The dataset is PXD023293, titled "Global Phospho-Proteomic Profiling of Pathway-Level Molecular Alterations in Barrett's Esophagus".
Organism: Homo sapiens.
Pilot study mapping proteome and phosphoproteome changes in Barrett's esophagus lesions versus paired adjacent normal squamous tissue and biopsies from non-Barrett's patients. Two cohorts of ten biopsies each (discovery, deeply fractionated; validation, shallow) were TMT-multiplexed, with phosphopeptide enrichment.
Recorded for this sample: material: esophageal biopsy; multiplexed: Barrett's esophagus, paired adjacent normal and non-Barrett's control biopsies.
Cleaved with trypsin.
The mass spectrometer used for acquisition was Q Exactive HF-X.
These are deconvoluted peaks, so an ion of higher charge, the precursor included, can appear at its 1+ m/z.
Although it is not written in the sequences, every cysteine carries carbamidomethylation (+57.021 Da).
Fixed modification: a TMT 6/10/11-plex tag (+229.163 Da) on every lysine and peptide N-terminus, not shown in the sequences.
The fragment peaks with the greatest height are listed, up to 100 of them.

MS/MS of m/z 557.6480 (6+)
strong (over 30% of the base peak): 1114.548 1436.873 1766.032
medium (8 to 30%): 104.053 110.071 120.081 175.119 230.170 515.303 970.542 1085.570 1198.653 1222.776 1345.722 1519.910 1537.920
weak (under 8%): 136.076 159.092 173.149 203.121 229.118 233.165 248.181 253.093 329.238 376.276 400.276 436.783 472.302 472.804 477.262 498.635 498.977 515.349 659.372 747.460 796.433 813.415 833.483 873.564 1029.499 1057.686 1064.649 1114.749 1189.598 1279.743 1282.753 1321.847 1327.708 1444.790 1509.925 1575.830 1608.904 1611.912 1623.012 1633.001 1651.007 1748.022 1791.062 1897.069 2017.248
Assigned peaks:
m/z 1766.032: b9
m/z 1436.873: b6
m/z 1345.722: y8
m/z 1222.776: b4
m/z 970.542: y5
m/z 1537.920: b7
m/z 120.081: immonium F
m/z 110.071: immonium H
m/z 175.119: y1
m/z 1198.653: y7
m/z 1519.910: b7-18
m/z 1085.570: y6
m/z 230.170: tag ion
m/z 104.053: immonium M
m/z 1444.790: y9
m/z 833.483: y4
m/z 1651.007: b8
m/z 1509.925: a7
m/z 1897.069: b10
m/z 1748.022: b9-18
m/z 1575.830: y10
m/z 159.092: immonium W
m/z 796.433: int. DHWK
m/z 1327.708: y8-18
m/z 1321.847: b5
m/z 477.262: y5-17^2+
m/z 136.076: immonium Y
m/z 1623.012: a8
m/z 253.093: int. DH
m/z 659.372: int. WKD
m/z 1633.001: b8-18
m/z 229.118: int. LD
Interpretation: KKYDVDTLDMVFLDHWKDR
Probability: 99%
PTMs: only the fixed ones
Formula: C142[13C]16H246N32[15N]4O40S
Calculated monoisotopic mass: 3339.8461 Da
Bonds covered: 13 of 18
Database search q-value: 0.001
Protein's organism: Homo sapiens
Precursor neutral mass: 3339.844 Da